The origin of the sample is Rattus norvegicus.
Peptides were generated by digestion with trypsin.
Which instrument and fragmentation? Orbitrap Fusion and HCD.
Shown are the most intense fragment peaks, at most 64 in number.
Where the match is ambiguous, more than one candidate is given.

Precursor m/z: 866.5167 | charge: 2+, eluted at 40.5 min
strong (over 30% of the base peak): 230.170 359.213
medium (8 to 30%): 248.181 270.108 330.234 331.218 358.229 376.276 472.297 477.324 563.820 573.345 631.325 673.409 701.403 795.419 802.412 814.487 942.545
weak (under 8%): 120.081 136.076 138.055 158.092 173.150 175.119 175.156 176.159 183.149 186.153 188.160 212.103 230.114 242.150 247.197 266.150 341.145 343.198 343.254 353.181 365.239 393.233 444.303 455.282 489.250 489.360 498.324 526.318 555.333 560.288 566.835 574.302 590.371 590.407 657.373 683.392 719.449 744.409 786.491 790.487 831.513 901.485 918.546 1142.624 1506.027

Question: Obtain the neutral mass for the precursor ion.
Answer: Take the m/z, subtract 1.00728, multiply what remains by 2, and you get 1731.019 Da.

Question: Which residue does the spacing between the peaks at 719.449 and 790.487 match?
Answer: Delta = 71.038; match: alanine (A) (residue mass 71.037).

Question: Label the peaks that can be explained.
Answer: y1 +K[+229.1629] 376.276 | y2 +T 477.324 | y3 +I 590.407 | y4 +E 719.449 | y5 +A 790.487 | y6 +Q 918.546 | b1 +[+229.1629]-E 359.213 | b2 +I 472.297 | b3 +T 573.345 | b4 +Q 701.403 | b5 +L 814.487 | b6 +Q 942.545 | b8 +AE 1142.624 | b3-H2O 555.333 | b4-H2O 683.392 | a1 331.218 | a2 444.303 | a4 673.409 | a5 786.491 | internal ITQ 343.198 | cleaved tag 230.170

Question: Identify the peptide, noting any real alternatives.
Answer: [+229.1629]-EITQLQAEITK[+229.1629]
Confidence in the match: very high

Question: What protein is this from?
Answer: Huntingtin-associated protein 1 (Hap1, P54256), residues 337 to 347.

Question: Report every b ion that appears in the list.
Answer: b1, b2, b3, b4, b5, b6 and b8.

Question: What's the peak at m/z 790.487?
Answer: That peak, m/z 790.487, is y5: the last 5 residues (AEITK), charge 1+.